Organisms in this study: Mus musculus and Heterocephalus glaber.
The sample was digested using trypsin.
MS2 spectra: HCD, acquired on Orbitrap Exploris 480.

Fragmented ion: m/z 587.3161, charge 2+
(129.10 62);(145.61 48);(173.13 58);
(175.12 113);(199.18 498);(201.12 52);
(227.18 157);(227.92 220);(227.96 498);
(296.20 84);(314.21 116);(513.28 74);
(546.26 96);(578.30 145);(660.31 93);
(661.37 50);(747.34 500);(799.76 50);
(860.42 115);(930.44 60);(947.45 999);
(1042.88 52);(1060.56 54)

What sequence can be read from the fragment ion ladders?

Precursor m/z 587.3161 at 2+ works out to 1172.618 Da neutral mass.

Here is the y series, read from the C-terminus and starting from water plus a proton (19.018):
y1 175.12: +156.10 = R
y ion 546.26: +371.14 = a gap that this step does not resolve
y ion 660.31: +114.05 = N
y ion 747.34: +87.03 = S
y ion 860.42: +113.08 = L/I
y ion 947.45: +87.03 = S
Beyond the last y ion, up to the whole peptide (MH+): 226.17 = a mass that would fit L/I + L/I

The b ladder begins at 1.007 (a proton) and is read from the N-terminus:
b2 227.18: +226.17 = a mass that would fit L/I + L/I
b3 314.21: +87.03 = S

So far the sequence reads <gap 226.17>SLSN<gap 371.14>R, with masses in place of the unread parts. L stands for leucine or isoleucine, which have the same mass.

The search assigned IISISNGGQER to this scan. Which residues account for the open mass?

226.17 = II (calculated 226.168)
371.14 = GGQE (calculated 371.144)
Peptide mass: 1172.615 Da (calculated).

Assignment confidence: very strong
Explained peaks: int IS-CO at 173.13, y1 at 175.12, a2 at 199.18, int IS at 201.12, b2 at 227.18, b3-H2O at 296.20, b3 at 314.21, y5 at 546.26, prec-H2O++ at 578.30, y6 at 660.31, y7 at 747.34, y8 at 860.42, y9-NH3 at 930.44, y9 at 947.45